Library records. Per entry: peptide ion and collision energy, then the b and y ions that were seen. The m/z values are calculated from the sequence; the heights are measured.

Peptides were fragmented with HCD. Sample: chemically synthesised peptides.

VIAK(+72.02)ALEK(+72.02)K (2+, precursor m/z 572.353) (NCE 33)
147.113	16	y1
213.160	35	b2
284.197	6	b3
347.229	36	y2
430.758	7	y6^2
466.277	6	y7^2
476.271	17	y3
484.313	3	b4
522.819	2	y8^2
555.350	2	b5
589.356	22	y4
660.393	59	y5
860.509	26	y6
931.546	100	y7
1044.630	9	y8

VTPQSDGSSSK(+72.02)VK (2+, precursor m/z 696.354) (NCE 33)
147.113	5	y1
201.123	6	b2
246.181	3	y2
426.235	1	b4
440.225	1	y8^2
446.297	2	y3
513.267	1	b5
533.329	3	y4
547.770	3	y10^2
596.296	100	y11^2
620.361	5	y5
646.820	7	y12^2
707.393	3	y6
764.415	16	y7
879.442	12	y8
946.411	2	b10
966.474	65	y9
1094.532	11	y10
1191.585	23	y11
1292.633	1	y12

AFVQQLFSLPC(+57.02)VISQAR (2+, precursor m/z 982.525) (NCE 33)
175.119	43	y1
219.113	14	b2
246.156	33	y2
318.181	10	b3
461.247	14	y4
930.483	100	y8
1043.567	18	y9
1130.599	32	y10
1131.620	19	b10
1277.667	57	y11
1390.751	15	y12
1518.810	14	y13